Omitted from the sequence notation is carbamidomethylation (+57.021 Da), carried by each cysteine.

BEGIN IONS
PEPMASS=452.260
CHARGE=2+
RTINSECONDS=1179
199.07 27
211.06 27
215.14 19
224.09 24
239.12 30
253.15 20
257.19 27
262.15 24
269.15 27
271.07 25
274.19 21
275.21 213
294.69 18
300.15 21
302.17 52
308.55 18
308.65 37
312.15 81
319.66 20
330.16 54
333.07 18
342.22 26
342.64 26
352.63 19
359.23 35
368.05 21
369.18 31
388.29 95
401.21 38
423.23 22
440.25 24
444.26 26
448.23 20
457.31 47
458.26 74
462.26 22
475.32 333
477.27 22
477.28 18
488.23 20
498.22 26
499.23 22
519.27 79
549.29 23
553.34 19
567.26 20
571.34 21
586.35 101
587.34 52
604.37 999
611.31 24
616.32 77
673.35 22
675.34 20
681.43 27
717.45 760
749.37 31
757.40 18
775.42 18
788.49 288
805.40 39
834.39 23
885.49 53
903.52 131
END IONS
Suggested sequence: N(+0.98)AIESIKK, 99%
PTMs: deamidation on N1
Chemical formula: C39H70N10O14
Backbone bonds with an ion: 7 of 7
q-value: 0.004
Protein match: UPF0339 protein CC_2965 (CC_2965, Q9A478)
Residues: 40-47
Taxon: Caulobacter vibrioides
Residues the ladder does not order: none
Interpreted peaks: {"y2": 275.21, "b3": 300.15, "int(IES-H2O)": 312.15, "int(IES)": 330.16, "y6++": 359.23, "y3": 388.29, "y4-H2O": 457.31, "int(ESIK)": 458.26, "y4": 475.32, "b5-H2O": 498.22, "y5-H2O": 586.35, "y5-NH3": 587.34, "y5": 604.37, "b6-H2O": 611.31, "y6": 717.45, "b7": 757.40, "y7": 788.49}

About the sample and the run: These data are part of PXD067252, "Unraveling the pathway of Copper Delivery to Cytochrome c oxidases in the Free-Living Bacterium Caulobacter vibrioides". The sample was taken from Caulobacter vibrioides NA1000. Conditions of this sample: strain: NA1000; material: whole cells. Peptides were generated by digestion with trypsin. Spectra from timsTOF Pro.